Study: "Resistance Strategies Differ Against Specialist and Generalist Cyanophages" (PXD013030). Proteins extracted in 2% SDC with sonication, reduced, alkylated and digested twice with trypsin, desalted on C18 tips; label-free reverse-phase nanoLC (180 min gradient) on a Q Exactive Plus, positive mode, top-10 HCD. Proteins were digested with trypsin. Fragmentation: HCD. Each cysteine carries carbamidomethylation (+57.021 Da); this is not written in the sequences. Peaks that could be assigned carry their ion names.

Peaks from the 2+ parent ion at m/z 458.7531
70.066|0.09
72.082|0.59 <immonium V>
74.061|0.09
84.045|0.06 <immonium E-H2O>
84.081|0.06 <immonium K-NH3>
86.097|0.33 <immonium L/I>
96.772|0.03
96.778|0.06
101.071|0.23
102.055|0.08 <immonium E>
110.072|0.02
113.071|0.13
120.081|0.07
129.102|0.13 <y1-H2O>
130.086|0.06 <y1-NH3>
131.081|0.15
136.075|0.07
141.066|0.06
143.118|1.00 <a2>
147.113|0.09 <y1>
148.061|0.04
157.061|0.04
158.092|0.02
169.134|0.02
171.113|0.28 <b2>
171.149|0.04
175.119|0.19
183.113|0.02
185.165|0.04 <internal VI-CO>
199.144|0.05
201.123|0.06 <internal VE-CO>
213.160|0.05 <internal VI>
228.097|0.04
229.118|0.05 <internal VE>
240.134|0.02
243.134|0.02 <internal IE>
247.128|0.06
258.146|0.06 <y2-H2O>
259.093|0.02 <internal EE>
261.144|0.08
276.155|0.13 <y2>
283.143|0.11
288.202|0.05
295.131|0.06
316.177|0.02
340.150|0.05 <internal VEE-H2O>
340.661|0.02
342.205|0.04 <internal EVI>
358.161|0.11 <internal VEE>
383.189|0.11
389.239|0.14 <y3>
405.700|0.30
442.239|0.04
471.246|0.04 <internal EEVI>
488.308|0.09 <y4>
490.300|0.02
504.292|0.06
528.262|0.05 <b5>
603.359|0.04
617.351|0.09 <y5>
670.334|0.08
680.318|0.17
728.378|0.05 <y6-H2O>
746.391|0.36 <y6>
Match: AVEEVIEK
Reliability: near certain
Runners-up: none found
Mods: none | Molecular formula: C40H69N9O15 | Share of listed intensity explained: 60% | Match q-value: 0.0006 | Precursor neutral mass: 915.492 Da